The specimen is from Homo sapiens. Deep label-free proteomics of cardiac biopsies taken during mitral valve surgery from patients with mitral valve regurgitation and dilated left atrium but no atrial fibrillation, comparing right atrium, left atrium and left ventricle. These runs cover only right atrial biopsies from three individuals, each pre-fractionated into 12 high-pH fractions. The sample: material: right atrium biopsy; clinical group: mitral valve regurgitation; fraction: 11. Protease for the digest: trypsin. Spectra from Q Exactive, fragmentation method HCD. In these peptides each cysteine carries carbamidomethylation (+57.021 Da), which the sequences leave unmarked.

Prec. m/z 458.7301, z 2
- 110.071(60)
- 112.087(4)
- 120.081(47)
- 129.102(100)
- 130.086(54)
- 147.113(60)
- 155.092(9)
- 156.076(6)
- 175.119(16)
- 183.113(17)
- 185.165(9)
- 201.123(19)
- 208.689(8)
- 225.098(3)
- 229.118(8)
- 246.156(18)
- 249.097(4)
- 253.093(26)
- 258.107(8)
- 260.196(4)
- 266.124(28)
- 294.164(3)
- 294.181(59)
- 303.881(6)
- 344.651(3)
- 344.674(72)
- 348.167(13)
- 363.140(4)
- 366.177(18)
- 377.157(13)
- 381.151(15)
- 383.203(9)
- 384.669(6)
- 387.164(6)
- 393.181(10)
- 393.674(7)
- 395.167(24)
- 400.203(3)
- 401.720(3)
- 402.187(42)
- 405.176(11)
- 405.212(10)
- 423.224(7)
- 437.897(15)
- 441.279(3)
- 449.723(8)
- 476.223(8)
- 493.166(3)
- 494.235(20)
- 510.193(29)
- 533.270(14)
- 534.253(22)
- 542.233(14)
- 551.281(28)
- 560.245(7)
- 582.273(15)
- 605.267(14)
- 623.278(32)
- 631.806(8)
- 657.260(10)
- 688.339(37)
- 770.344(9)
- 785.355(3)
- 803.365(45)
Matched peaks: y1 = 147.113, y2 = 294.181, y3 = 423.224, y4 = 551.281, y5 = 688.339, y5^2 = 344.674, y6 = 803.365, y6^2 = 402.187, b2 = 229.118, b3 = 366.177, b4 = 494.235, b5 = 623.278, b6 = 770.344, y1-H2O = 129.102, y1-NH3 = 130.086, y3-H2O = 405.212, y4-H2O = 533.270, y4-NH3 = 534.253, y6-H2O = 785.355, y6-H2O^2 = 393.181, y6-NH3^2 = 393.674, b3-H2O = 348.167, b4-H2O = 476.223, b5-H2O = 605.267, a2 = 201.123, precursor-H2O^2 = 449.723, int(N(deam)H-CO) = 225.098, int(N(deam)H) = 253.093, int(QE) = 258.107, int(HQ) = 266.124, int(HQE-H2O) = 377.157, int(N(deam)HQ) = 381.151, int(QEF-H2O) = 387.164, int(HQE) = 395.167, int(QEF) = 405.176, int(N(deam)HQE) = 510.193, int(HQEF) = 542.233, imm. H = 110.071, imm. F = 120.081
Candidate sequences:
- LN(deam)HQEFK | 0.99
PTMs: deamidation on N2; Calculated monoisotopic mass: 915.4450 Da; Matched intensity: 84%; Cleavages seen: 6 of 6; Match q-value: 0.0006; Species: Homo sapiens; Stretches of unproven order: none